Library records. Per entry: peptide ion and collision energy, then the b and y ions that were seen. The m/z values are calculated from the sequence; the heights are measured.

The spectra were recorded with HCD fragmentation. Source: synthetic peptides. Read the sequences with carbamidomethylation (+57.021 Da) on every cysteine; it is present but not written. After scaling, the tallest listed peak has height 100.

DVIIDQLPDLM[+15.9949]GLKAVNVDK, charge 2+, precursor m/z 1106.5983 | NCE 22
147.113	4	y1
215.103	6	b2
262.140	5	y2
328.187	21	b3
361.208	4	y3
441.271	10	b4
475.251	16	y4
556.298	9	b5
574.320	6	y5
645.357	11	y6
684.356	32	b6
708.382	6	y13^2
764.924	5	y14^2
773.452	6	y7
797.440	55	b7
819.942	4	b15^2
828.953	31	y15^2
886.467	13	y16^2
926.498	3	b17^2
943.009	23	y17^2
976.032	4	b18^2
999.551	13	y18^2
1009.520	6	b9
1033.546	9	b19^2
1049.085	8	y19^2
1090.593	7	y10
1122.604	4	b10
1203.677	17	y11
1269.640	8	b11
1318.703	4	y12
1415.756	100	y13
1439.745	3	b13
1528.840	11	y14
1638.877	3	b15
1656.899	3	y15
1737.946	8	b16
1771.926	8	y16
1851.988	3	b17
1951.057	3	b18

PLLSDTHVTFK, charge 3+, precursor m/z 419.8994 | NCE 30
147.113	66	y1
211.144	94	b2
294.181	31	y2
316.182	30	y5^2
324.228	13	b3
366.706	59	y6^2
382.701	20	b7^2
395.229	48	y3
424.219	16	y7^2
432.235	9	b8^2
467.735	79	y8^2
482.759	6	b9^2
494.297	62	y4
524.277	89	y9^2
526.287	27	b5
580.819	21	y10^2
631.356	22	y5
732.404	28	y6
764.394	9	b7
847.431	32	y7
934.463	100	y8
1047.547	10	y9

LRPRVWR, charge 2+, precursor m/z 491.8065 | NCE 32
175.119	100	y1
270.192	40	b2
435.264	16	y6^2
713.421	77	y5
808.494	12	b6

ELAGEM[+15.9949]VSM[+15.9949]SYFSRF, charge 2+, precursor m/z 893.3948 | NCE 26
243.134	30	b2
314.171	9	b3
322.187	12	y2
371.193	6	b4
409.219	46	y3
500.235	9	b5
556.288	52	y4
643.781	12	y10^2
647.271	9	b6
708.302	4	y11^2
719.351	31	y5
736.813	10	y12^2
746.339	12	b7
772.331	35	y13^2
806.383	39	y6
828.873	6	y14^2
833.371	4	b8
953.419	23	y7
1040.451	100	y8
1139.519	42	y9
1286.554	24	y10
1415.597	8	y11
1472.618	17	y12

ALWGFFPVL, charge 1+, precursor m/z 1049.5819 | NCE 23
328.223	30	y3
428.229	5	b4
475.292	34	y4
575.298	26	b5
722.366	100	b6
819.419	8	b7
865.461	15	y7
918.487	21	b8

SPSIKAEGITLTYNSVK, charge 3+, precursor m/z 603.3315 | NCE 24
147.113	7	y1
185.092	9	b2
246.181	1	y2
272.124	1	b3
333.213	1	y3
356.187	8	y6^2
385.208	1	b4
385.706	2	b8^2
412.729	12	y7^2
442.248	13	b9^2
447.256	7	y4
463.253	19	y8^2
492.772	35	b10^2
513.303	1	b5
549.314	10	b11^2
599.838	14	b12^2
610.320	41	y5
711.367	100	y6
713.383	8	b7
768.935	3	y14^2
770.404	22	b8
812.451	18	y15^2
824.451	43	y7
860.978	1	y16^2
883.488	41	b9
925.499	39	y8
984.536	26	b10
1097.620	3	b11

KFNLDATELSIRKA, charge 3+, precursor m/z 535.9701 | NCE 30
218.150	4	y2
244.171	1	y4^2
276.171	3	b2
287.687	11	y5^2
309.666	4	b5^2
344.229	28	y6^2
345.184	2	b6^2
374.251	9	y3
390.214	3	b3
395.708	3	b7^2
408.751	9	y7^2
459.274	9	y8^2
460.230	2	b8^2
487.335	22	y4
494.793	9	y9^2
503.298	5	b4
552.306	7	y10^2
560.288	2	b10^2
574.367	100	y5
608.848	8	y11^2
618.325	19	b5
665.870	25	y12^2
687.451	52	y6
689.362	20	b6
694.880	3	b12^2
739.404	35	y13^2
758.928	1	b13^2
790.409	15	b7
816.494	24	y7
917.541	10	y8
919.452	35	b8
988.579	5	y9
1032.536	3	b9
1103.605	5	y10
1216.690	1	y11

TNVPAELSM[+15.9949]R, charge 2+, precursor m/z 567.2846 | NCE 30
175.119	1	y1
216.098	100	b2
315.166	15	b3
322.154	1	y2
409.186	3	y3
410.205	34	y7^2
412.219	1	b4
459.739	6	y8^2
522.270	5	y4
651.313	5	y5
722.350	10	y6
819.403	88	y7
918.471	6	y8